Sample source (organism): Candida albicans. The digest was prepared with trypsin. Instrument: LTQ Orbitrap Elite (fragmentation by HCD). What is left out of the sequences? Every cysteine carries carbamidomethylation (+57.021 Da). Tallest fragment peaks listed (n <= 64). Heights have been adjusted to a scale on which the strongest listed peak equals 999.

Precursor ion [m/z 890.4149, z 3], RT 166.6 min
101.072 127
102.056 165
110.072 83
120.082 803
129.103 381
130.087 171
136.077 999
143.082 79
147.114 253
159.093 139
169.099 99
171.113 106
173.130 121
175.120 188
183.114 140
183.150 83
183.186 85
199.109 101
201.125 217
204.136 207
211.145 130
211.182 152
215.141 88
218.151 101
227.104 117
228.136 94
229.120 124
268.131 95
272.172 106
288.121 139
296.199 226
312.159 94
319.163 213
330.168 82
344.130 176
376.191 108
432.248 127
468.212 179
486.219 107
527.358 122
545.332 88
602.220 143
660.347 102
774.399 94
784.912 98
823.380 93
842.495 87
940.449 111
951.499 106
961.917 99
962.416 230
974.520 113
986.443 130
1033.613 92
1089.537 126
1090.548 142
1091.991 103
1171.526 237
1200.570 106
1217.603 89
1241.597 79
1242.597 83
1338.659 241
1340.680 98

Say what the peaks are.
101.072: imm(Q) | 102.056: imm(E) | 129.103: y1-H2O | 130.087: y1-NH3 | 136.077: imm(Y) | 147.114: y1 | 173.130: a2 | 183.114: b2-H2O | 201.125: b2 | 204.136: y2 | 288.121: SEA internal | 312.159: b3-H2O | 319.163: y3 | 330.168: b3 | 344.130: PMD internal | 432.248: y4 | 545.332: y5 | 602.220: PMDEE internal | 774.399: y7 | 974.520: y9 | 1089.537: y10 | 1090.548: y10 iso1 | 1200.570: y11-NH3 | 1217.603: y11

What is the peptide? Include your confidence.
LSEAPMDEESSYIQDSLNDILDGK
Est. probability: 0.99
Competing matches: none

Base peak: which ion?
At m/z 136.077 the ion is imm(Y), which denotes the immonium ion of tyrosine.